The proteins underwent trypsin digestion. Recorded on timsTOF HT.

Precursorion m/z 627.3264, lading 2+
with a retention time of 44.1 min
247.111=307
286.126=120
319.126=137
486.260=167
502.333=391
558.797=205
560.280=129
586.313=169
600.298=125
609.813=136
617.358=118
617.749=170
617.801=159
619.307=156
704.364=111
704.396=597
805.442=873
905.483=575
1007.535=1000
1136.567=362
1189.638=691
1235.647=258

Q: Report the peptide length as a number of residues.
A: It has 11 residues.

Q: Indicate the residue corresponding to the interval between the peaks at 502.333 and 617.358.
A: Observed 115.025, residue mass 115.027, matched to aspartate (D).

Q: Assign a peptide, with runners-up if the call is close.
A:
  VM(ox)TTTSDLITR (99%)

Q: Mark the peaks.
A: 247.111 = b2+; 502.333 = y4+; 617.358 = y5+; 704.396 = y6+; 805.442 = y7+; 1007.535 = y9+; 1136.567 = y10-H2O+

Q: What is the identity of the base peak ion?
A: At m/z 1007.535 the ion is y9+, which denotes the last 9 residues (TTTSDLITR), charge 1+.

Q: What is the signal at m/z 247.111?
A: m/z 247.111 is due to b2+, that is, the first 2 residues (VM), charge 1+.